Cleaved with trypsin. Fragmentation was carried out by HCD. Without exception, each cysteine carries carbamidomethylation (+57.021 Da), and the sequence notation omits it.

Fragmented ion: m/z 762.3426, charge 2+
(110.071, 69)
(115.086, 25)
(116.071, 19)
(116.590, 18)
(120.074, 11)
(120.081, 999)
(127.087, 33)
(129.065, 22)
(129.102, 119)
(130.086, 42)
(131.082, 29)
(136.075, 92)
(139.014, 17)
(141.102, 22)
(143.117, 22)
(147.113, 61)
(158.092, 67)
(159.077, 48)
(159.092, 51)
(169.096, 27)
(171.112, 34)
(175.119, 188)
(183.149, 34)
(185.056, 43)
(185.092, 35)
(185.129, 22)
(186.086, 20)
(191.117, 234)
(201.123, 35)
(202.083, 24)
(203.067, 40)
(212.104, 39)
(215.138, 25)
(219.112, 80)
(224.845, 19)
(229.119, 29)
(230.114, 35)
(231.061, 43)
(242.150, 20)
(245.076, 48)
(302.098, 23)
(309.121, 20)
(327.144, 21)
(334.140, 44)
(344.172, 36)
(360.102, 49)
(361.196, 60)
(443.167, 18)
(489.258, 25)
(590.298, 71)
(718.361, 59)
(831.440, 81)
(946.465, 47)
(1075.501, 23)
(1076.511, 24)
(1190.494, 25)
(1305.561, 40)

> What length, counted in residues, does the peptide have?
Residues: 12.

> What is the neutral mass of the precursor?
It comes to 1522.671 Da, via (m/z − 1.00728) × 2.

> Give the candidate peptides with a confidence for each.
FADDEDLQTQWR
Confidence in the match: 99%

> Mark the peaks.
175.12 y1 | 361.20 y2 | 489.26 y3 | 590.30 y4 | 718.36 y5 | 831.44 y6 | 946.47 y7 | 1075.50 y8 | 1305.56 y10 | 219.11 b2 | 334.14 b3 | 158.09 y1-NH3 | 344.17 y2-NH3 | 191.12 a2 | 201.12 DL-CO internal | 203.07 DD-CO internal | 212.10 QT-H2O internal | 229.12 DL internal | 230.11 QT internal | 231.06 DD internal | 242.15 LQ internal | 245.08 DE internal | 302.10 ADD internal | 360.10 DDE internal | 120.08 F immonium | 159.09 W immonium | 1076.51 y8 isotope

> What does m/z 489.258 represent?
It is y3 at m/z 489.258: the last 3 residues (QWR), charge 1+.

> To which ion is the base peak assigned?
At m/z 120.081 the ion is F immonium, which denotes the immonium ion of phenylalanine.

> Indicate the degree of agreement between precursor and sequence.
That is an error of +1.2 ppm, since the calculated m/z is 762.3417.